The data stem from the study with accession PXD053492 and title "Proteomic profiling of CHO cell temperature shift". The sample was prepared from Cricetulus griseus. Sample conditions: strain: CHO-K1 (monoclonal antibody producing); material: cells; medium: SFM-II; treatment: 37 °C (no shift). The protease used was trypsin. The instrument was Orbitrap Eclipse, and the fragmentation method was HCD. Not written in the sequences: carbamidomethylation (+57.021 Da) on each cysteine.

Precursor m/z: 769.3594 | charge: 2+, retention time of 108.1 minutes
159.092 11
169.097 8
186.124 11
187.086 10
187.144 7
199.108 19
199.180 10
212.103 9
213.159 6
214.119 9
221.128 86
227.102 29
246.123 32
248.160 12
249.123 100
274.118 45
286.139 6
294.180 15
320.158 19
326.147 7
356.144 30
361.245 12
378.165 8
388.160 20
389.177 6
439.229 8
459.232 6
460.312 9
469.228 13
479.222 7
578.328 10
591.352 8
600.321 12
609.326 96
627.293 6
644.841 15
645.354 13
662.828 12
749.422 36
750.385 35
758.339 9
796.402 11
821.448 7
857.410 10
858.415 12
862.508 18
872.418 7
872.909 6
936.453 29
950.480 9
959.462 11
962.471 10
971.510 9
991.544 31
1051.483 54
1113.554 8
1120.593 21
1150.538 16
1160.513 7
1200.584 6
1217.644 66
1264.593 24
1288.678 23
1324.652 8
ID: SWNVDWGDNGLFK
Confidence: 99%
Mods: none | Elemental formula: C71H96N18O21 | Calculated monoisotopic mass: 1536.6997 Da | Precursor error: +2.9 ppm | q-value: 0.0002 | From protein: Cathepsin B (Ctsb, G3H0L9) | Protein's organism: Cricetulus griseus | Cleavage: one end was not made by the enzyme
Fragment ions: 294.180 is y2, 578.328 is y5, 936.453 is y8, 1051.483 is y9, 1264.593 is y11, 274.118 is b2, 388.160 is b3, 246.123 is a2, 159.092 is immonium W